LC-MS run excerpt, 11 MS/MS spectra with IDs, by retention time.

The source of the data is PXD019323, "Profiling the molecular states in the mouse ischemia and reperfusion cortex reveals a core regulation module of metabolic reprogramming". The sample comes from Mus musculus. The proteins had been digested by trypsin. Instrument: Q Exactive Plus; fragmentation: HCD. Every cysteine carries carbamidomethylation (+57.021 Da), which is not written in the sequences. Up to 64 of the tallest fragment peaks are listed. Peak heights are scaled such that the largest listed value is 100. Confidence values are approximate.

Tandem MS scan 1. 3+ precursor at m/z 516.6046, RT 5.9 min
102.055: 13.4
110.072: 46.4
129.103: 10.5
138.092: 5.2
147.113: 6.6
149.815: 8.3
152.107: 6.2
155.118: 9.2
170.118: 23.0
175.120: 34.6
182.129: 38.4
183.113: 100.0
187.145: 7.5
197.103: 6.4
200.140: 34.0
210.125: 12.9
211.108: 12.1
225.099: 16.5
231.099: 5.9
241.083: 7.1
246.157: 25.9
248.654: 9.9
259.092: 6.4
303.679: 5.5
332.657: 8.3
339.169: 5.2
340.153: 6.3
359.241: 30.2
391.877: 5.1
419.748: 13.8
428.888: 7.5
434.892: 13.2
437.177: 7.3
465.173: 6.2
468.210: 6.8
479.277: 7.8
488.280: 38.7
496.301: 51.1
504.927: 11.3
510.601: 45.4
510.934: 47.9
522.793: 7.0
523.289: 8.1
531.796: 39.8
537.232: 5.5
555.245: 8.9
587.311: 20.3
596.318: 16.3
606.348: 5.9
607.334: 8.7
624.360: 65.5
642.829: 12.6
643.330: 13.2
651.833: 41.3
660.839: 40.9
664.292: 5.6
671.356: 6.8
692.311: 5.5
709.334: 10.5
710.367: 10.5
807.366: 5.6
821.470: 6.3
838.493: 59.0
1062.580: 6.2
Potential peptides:
- QVEESHK[hydroxyisobutyryl]QHLAR (prob. 0.90)
Peaks accounted for:
- 102.055: imm E
- 110.072: imm H
- 175.120: y1
- 197.103: internal SH-CO
- 200.140: a2
- 210.125: b2-H2O
- 211.108: b2-NH3
- 225.099: internal SH
- 231.099: internal EE-CO
- 241.083: internal EE-H2O
- 246.157: y2
- 248.654: y4^2
- 259.092: internal EE
- 339.169: b3-H2O
- 340.153: b3-NH3
- 359.241: y3
- 419.748: y6^2
- 468.210: b4-H2O
- 479.277: y4-NH3
- 488.280: y7^2
- 496.301: y4
- 510.601: parent-H2O^3
- 510.934: parent-NH3^3
- 522.793: y8-H2O^2
- 531.796: y8^2
- 555.245: b5-H2O
- 587.311: y9-H2O^2
- 596.318: y9^2
- 607.334: y5-NH3
- 624.360: y5
- 642.829: b10-H2O^2
- 643.330: b10-H2O^2 isotope
- 651.833: b10^2
- 660.839: y10^2
- 710.367: y11^2
- 821.470: y6-NH3
- 838.493: y6
- 1062.580: y8

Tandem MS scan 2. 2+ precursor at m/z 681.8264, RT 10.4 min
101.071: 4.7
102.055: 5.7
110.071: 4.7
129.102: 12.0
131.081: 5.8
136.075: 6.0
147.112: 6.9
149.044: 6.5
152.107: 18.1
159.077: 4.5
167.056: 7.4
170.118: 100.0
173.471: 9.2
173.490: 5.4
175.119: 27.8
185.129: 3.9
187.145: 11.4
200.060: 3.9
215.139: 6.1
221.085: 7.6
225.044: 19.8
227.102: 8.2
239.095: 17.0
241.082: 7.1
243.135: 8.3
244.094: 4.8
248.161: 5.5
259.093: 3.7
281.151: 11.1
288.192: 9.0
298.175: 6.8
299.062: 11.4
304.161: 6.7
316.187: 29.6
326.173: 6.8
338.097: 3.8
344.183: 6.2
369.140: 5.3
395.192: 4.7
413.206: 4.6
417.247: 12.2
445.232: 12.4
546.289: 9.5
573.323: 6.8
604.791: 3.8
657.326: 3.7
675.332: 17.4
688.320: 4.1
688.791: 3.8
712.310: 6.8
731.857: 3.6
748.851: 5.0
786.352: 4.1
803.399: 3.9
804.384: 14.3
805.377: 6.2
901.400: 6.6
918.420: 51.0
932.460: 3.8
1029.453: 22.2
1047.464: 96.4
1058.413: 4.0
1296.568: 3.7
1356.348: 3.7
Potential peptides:
- TK[hydroxyisobutyryl]ENEEELER (prob. 0.90)
Peaks accounted for:
- 102.055: imm E
- 175.119: y1
- 215.139: internal EL-CO
- 241.082: internal EE-H2O
- 243.135: internal EL
- 244.094: internal EN
- 259.093: internal EE
- 288.192: a2
- 298.175: b2-H2O
- 304.161: y2
- 316.187: b2
- 326.173: internal K[hydroxyisobutyryl]E-H2O
- 344.183: internal K[hydroxyisobutyryl]E
- 417.247: y3
- 445.232: b3
- 546.289: y4
- 657.326: y5-H2O
- 675.332: y5
- 688.320: b5
- 804.384: y6
- 901.400: y7-NH3
- 918.420: y7
- 1029.453: y8-H2O
- 1047.464: y8

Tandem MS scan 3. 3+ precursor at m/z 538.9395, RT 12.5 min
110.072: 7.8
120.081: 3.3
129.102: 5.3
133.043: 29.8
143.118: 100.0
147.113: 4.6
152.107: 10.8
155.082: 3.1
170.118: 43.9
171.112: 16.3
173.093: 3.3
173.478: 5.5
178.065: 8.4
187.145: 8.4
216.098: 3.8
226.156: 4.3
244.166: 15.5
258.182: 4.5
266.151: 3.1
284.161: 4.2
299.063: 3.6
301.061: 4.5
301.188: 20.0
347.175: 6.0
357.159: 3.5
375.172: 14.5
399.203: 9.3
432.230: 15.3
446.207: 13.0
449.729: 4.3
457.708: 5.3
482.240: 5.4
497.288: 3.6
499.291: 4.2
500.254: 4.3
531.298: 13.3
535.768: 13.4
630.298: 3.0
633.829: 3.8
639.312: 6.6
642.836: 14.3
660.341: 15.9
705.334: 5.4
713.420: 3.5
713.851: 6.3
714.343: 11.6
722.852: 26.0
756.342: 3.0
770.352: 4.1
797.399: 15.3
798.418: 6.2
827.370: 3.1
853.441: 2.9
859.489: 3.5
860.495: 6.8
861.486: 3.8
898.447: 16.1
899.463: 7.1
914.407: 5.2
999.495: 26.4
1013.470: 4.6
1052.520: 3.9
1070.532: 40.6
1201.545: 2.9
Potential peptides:
- AVCK[hydroxyisobutyryl]ATTHEVMGPK (prob. 0.90)
Peaks accounted for:
- 110.072: imm H
- 129.102: y1-H2O
- 133.043: imm C(cam)
- 143.118: a2
- 147.113: y1
- 155.082: internal GP
- 171.112: b2
- 173.093: internal AT
- 226.156: y2-H2O
- 244.166: y2
- 266.151: y5^2
- 284.161: y3-NH3
- 301.188: y3
- 347.175: internal CK[hydroxyisobutyryl]-CO
- 375.172: internal CK[hydroxyisobutyryl]
- 399.203: y7^2
- 432.230: y4
- 446.207: internal CK[hydroxyisobutyryl]A
- 449.729: y8^2
- 482.240: y12^3
- 500.254: y9^2
- 531.298: y5
- 535.768: y10^2
- 633.829: y11-H2O^2
- 642.836: y11^2
- 660.341: y6
- 713.851: y12-H2O^2
- 714.343: y12-NH3^2
- 722.852: y12^2
- 797.399: y7
- 898.447: y8
- 999.495: y9
- 1052.520: y10-H2O
- 1070.532: y10

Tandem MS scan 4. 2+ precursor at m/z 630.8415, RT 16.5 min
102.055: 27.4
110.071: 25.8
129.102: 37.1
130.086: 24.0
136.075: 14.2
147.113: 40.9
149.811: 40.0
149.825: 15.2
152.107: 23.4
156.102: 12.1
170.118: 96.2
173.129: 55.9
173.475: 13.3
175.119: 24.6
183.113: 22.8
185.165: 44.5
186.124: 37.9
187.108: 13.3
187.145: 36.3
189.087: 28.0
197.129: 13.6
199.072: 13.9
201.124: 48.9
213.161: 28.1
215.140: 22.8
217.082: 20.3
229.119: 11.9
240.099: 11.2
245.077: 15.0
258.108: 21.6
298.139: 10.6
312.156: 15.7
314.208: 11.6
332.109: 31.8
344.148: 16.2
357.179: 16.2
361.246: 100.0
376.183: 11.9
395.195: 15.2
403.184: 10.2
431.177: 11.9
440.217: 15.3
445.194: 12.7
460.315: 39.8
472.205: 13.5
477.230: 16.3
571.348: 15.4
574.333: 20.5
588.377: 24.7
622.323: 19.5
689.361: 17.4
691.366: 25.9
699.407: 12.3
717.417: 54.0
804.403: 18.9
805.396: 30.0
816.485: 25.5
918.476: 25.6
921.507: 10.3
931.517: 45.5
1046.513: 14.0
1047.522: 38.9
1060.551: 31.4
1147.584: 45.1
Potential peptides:
- LSEDVEQVK[hydroxyisobutyryl]K (prob. 0.90)
Peaks accounted for:
- 102.055: imm E
- 129.102: y1-H2O
- 130.086: y1-NH3
- 147.113: y1
- 173.129: a2
- 183.113: b2-H2O
- 201.124: b2
- 312.156: b3-H2O
- 332.109: internal SED
- 344.148: internal EDV
- 357.179: internal VEQ
- 361.246: y2
- 431.177: internal SEDV
- 445.194: b4
- 460.315: y3
- 472.205: internal DVEQ
- 571.348: y4-NH3
- 588.377: y4
- 622.323: parent-NH3^2
- 699.407: y5-H2O
- 717.417: y5
- 816.485: y6
- 931.517: y7
- 1060.551: y8
- 1147.584: y9

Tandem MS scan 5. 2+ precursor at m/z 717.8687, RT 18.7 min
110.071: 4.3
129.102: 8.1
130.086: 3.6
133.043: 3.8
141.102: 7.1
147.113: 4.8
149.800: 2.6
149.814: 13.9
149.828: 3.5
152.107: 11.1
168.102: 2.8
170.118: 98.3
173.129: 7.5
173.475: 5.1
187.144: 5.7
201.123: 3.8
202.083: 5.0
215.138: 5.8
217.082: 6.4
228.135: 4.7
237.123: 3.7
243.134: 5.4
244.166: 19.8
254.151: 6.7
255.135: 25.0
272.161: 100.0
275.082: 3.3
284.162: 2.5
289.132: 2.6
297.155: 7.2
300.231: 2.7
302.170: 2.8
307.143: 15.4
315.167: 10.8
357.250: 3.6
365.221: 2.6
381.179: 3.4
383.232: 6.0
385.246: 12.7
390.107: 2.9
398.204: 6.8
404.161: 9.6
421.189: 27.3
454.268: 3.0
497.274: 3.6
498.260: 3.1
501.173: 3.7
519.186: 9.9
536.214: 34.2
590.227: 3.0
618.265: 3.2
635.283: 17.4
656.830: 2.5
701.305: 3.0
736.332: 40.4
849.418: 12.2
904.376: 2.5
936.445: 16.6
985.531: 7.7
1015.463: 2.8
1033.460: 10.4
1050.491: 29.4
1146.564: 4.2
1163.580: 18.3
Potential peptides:
- GK[hydroxyisobutyryl]INSITVDNCK (prob. 0.90)
Peaks accounted for:
- 129.102: y1-H2O
- 130.086: y1-NH3
- 133.043: imm C(cam)
- 147.113: y1
- 173.129: internal SI-CO
- 187.144: internal IT-CO
- 201.123: internal SI
- 202.083: internal NS
- 215.138: internal IT
- 228.135: internal IN
- 244.166: a2
- 254.151: b2-H2O
- 255.135: b2-NH3
- 272.161: b2
- 275.082: internal NC
- 284.162: internal SIT-H2O
- 289.132: y2-H2O
- 297.155: internal INS-H2O
- 302.170: internal SIT
- 307.143: y2
- 315.167: internal INS
- 357.250: a3
- 385.246: b3
- 390.107: internal DNC
- 404.161: y3-NH3
- 421.189: y3
- 519.186: y4-NH3
- 536.214: y4
- 635.283: y5
- 736.332: y6
- 849.418: y7
- 936.445: y8
- 1033.460: y9-NH3
- 1050.491: y9
- 1163.580: y10

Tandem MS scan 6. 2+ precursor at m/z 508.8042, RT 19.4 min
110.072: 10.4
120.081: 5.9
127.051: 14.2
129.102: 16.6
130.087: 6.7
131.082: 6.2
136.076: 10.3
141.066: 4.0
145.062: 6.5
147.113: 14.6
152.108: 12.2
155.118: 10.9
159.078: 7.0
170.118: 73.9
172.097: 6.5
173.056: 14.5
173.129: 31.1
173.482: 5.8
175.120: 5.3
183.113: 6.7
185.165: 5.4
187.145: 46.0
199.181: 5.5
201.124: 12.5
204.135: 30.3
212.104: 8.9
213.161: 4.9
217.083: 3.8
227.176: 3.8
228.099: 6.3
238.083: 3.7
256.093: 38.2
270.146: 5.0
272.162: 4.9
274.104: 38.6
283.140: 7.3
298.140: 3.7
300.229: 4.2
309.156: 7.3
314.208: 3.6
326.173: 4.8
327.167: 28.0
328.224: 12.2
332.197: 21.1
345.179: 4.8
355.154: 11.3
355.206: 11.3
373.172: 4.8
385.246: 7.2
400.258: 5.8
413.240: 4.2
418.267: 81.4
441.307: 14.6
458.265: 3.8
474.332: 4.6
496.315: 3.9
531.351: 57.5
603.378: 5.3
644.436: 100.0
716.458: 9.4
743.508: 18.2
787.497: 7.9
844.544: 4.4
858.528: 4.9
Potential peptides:
- GDTVLLK[hydroxyisobutyryl]GK (prob. 0.90)
Peaks accounted for:
- 129.102: y1-H2O
- 130.087: y1-NH3
- 145.062: a2
- 147.113: y1
- 173.056: b2
- 173.129: internal TV-CO
- 183.113: internal TV-H2O
- 185.165: internal VL-CO
- 199.181: internal LL-CO
- 201.124: internal TV
- 204.135: y2
- 213.161: internal VL
- 217.083: internal DT
- 227.176: internal LL
- 256.093: b3-H2O
- 272.162: internal K[hydroxyisobutyryl]G
- 274.104: b3
- 300.229: internal LK[hydroxyisobutyryl]-CO
- 314.208: y5-NH3^2
- 328.224: internal LK[hydroxyisobutyryl]
- 345.179: a4
- 373.172: b4
- 385.246: internal LK[hydroxyisobutyryl]G
- 400.258: y3-H2O
- 418.267: y3
- 441.307: internal LLK[hydroxyisobutyryl]
- 531.351: y4
- 644.436: y5
- 743.508: y6
- 844.544: y7

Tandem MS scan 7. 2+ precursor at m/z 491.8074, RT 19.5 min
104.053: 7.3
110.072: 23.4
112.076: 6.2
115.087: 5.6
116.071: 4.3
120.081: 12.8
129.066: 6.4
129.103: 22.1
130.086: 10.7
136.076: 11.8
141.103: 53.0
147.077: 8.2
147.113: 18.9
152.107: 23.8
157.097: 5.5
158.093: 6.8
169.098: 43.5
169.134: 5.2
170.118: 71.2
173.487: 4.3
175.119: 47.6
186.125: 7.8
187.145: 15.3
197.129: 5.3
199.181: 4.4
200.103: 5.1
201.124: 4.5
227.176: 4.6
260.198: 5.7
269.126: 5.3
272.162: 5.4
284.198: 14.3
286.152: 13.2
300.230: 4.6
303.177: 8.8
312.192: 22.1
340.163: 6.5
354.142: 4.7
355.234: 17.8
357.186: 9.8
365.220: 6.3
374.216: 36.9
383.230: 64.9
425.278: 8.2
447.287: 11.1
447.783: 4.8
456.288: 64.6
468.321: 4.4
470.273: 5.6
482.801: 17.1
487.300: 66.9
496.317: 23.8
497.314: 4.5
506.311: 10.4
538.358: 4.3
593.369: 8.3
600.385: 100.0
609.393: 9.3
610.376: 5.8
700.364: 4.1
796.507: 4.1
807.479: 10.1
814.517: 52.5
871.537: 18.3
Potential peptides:
- K[hydroxyisobutyryl]PALSPRK (prob. 0.90)
Peaks accounted for:
- 129.103: y1-H2O
- 130.086: y1-NH3
- 147.113: y1
- 187.145: a1
- 272.162: internal ALS
- 284.198: a2
- 312.192: b2
- 355.234: a3
- 365.220: b3-H2O
- 383.230: b3
- 468.321: a4
- 470.273: y4-NH3
- 482.801: parent-H2O^2
- 487.300: y4
- 496.317: b4
- 600.385: y5

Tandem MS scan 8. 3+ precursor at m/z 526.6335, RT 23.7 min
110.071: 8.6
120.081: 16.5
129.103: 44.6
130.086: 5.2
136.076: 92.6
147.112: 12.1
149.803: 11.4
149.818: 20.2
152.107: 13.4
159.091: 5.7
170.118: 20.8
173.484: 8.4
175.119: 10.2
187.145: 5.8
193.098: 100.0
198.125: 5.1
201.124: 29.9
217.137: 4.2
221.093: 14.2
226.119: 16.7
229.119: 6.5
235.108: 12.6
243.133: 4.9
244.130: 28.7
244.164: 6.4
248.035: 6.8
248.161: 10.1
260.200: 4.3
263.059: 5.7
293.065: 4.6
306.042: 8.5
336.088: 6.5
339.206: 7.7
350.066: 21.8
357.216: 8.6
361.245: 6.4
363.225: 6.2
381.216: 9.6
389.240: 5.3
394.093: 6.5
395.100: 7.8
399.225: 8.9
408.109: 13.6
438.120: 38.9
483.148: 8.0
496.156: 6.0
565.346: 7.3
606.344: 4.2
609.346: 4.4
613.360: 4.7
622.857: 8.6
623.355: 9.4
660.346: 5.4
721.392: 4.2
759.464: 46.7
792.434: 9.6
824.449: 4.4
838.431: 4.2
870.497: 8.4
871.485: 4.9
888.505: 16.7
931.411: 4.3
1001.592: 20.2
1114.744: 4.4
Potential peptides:
- GYLDKLEPSK[hydroxyisobutyryl]ITK (prob. 0.85)
Peaks accounted for:
- 129.103: y1-H2O
- 130.086: y1-NH3
- 136.076: imm Y
- 147.112: y1
- 193.098: a2
- 201.124: internal LD-CO
- 221.093: b2
- 229.119: internal LD
- 243.133: internal LE
- 244.130: internal DK
- 248.161: y2
- 357.216: internal LDK
- 361.245: y3
- 381.216: internal PSK[hydroxyisobutyryl]-H2O
- 399.225: internal PSK[hydroxyisobutyryl]
- 565.346: y9^2
- 613.360: internal PSK[hydroxyisobutyryl]IT
- 622.857: y10^2
- 623.355: y10^2 isotope
- 759.464: y6
- 870.497: y7-H2O
- 871.485: y7-NH3
- 888.505: y7
- 1001.592: y8

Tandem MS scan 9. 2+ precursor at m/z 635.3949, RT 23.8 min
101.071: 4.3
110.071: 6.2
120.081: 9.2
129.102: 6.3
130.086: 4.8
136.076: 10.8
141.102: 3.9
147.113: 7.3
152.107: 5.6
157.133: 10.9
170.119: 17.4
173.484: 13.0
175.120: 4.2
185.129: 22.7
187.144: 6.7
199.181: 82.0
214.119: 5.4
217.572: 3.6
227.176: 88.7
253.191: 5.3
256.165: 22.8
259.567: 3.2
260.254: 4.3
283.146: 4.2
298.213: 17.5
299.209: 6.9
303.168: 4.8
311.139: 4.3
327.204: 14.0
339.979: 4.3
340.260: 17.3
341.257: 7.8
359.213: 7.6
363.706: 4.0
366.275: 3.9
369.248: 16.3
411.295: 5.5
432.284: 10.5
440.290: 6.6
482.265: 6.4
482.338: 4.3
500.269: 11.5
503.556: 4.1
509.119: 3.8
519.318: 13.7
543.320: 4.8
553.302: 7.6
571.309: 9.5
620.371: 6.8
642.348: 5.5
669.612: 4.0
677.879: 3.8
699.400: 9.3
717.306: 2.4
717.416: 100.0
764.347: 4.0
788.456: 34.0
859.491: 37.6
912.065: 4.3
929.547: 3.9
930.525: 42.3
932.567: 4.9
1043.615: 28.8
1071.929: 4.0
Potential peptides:
- ILLAAAPTSK[hydroxyisobutyryl]AK (prob. 0.90)
Peaks accounted for:
- 129.102: y1-H2O
- 130.086: y1-NH3
- 147.113: y1
- 157.133: internal LA-CO
- 185.129: internal LA
- 199.181: a2
- 214.119: internal AAA
- 227.176: b2
- 256.165: internal LAA
- 298.213: internal LLA
- 327.204: internal LAAA
- 340.260: b3
- 359.213: y6^2
- 369.248: internal LLAA
- 411.295: b4
- 432.284: y3
- 482.338: b5
- 519.318: y4
- 571.309: internal PTSK[hydroxyisobutyryl]A
- 620.371: y5
- 699.400: y6-H2O
- 717.416: y6
- 788.456: y7
- 859.491: y8
- 930.525: y9
- 1043.615: y10

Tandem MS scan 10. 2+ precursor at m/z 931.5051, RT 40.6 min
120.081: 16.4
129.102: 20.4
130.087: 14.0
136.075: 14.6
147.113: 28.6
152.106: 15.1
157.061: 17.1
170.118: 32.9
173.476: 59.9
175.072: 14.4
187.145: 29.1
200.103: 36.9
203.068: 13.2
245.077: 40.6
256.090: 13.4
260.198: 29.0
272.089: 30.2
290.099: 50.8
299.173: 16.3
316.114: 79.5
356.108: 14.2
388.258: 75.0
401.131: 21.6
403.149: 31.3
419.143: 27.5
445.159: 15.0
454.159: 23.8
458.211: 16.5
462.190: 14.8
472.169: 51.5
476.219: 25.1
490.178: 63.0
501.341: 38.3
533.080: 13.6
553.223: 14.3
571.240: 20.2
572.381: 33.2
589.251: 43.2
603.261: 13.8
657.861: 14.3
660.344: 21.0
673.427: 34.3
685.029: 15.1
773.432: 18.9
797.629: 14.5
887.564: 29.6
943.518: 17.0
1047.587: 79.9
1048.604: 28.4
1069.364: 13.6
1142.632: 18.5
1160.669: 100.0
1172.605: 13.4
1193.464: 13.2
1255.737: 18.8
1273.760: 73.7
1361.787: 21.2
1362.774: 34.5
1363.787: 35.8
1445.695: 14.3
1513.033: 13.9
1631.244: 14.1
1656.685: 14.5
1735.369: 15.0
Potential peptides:
- SSDEAVILCK[hydroxyisobutyryl]TAIGALK (prob. 0.90)
Peaks accounted for:
- 129.102: y1-H2O
- 130.087: y1-NH3
- 147.113: y1
- 157.061: b2-H2O
- 175.072: b2
- 203.068: internal SD
- 245.077: internal DE
- 260.198: y2
- 272.089: b3-H2O
- 290.099: b3
- 316.114: internal DEA
- 388.258: y4
- 401.131: b4-H2O
- 403.149: internal SDEA
- 419.143: b4
- 458.211: internal CK[hydroxyisobutyryl]T-H2O
- 472.169: b5-H2O
- 476.219: internal CK[hydroxyisobutyryl]T
- 490.178: b5
- 501.341: y5
- 571.240: b6-H2O
- 572.381: y6
- 589.251: b6
- 673.427: y7
- 887.564: y8
- 1047.587: y9
- 1160.669: y10
- 1255.737: y11-H2O
- 1273.760: y11

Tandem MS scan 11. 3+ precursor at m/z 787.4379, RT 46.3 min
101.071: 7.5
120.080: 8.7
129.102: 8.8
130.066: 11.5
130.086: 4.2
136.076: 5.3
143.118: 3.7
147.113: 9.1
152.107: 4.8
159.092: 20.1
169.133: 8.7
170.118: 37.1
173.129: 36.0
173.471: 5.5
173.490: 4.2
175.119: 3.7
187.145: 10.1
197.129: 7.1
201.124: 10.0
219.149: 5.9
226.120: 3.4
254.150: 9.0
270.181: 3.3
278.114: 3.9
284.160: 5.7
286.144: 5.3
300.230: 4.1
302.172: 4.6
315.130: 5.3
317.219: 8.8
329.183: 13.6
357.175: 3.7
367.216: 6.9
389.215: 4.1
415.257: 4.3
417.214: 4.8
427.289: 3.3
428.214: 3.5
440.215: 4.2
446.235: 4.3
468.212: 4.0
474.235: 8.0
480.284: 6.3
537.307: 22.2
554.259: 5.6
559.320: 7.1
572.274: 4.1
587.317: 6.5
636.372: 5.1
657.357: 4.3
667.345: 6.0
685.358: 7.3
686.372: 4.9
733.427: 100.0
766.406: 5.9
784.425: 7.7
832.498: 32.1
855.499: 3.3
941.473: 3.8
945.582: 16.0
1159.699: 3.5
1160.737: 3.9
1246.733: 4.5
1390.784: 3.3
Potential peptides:
- SIQADGLVWGSSK[hydroxyisobutyryl]LVPVGYGIK (prob. 0.90)
Peaks accounted for:
- 101.071: imm Q
- 129.102: y1-H2O
- 130.086: y1-NH3
- 136.076: imm Y
- 147.113: y1
- 159.092: imm W
- 169.133: internal VP-CO
- 173.129: a2
- 197.129: internal VP
- 201.124: b2
- 254.150: internal PVG
- 270.181: internal GLV
- 278.114: internal GYG
- 284.160: internal SK[hydroxyisobutyryl]-H2O
- 302.172: internal SK[hydroxyisobutyryl]
- 315.130: internal QAD
- 317.219: y3
- 329.183: b3
- 357.175: internal ADGL
- 367.216: y7^2
- 415.257: internal SK[hydroxyisobutyryl]L
- 417.214: internal PVGY
- 428.214: internal IQAD
- 474.235: internal PVGYG
- 480.284: y4
- 537.307: y5
- 554.259: b6-H2O
- 572.274: b6
- 587.317: internal PVGYGI
- 636.372: y6
- 657.357: a7
- 667.345: b7-H2O
- 685.358: b7
- 733.427: y7
- 766.406: b8-H2O
- 784.425: b8
- 832.498: y8
- 945.582: y9
- 1159.699: y10
- 1246.733: y11
- 1390.784: y13